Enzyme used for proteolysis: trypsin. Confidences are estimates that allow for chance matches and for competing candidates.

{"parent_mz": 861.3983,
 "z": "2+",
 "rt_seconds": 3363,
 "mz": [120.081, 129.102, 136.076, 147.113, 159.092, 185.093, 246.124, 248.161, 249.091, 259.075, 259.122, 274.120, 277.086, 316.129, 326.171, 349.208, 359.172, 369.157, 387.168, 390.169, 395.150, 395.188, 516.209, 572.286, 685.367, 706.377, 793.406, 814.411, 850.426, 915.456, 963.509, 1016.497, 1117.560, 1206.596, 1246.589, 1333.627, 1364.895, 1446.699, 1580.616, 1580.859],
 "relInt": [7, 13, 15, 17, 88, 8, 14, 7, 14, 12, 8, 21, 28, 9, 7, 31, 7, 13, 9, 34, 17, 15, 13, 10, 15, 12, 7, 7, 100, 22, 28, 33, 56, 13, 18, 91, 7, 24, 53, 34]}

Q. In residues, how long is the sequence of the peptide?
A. 16 residues in total.

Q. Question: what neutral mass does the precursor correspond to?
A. The neutral mass is 1720.782 Da, from (m/z − 1.00728) × 2.

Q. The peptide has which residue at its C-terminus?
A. K (lysine).

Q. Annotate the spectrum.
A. y1-H2O = 129.10; y1 = 147.11; imm(W) = 159.09; y2 = 248.16; y3 = 349.21; a3 = 359.17; b3-H2O = 369.16; b3 = 387.17; b4 = 516.21; y7 = 706.38; y8 = 793.41; y9 = 850.43; y10 = 963.51; y12 = 1206.60

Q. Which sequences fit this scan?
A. (ac)-ASWEDQLGSNGSVTTK (prob. 0.90)

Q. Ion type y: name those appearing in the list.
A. y1, y2, y3, y7, y8, y9, y10 and y12.

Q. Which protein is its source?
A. Tr-type G domain-containing protein (G4V5Z8), residues 2 to 17.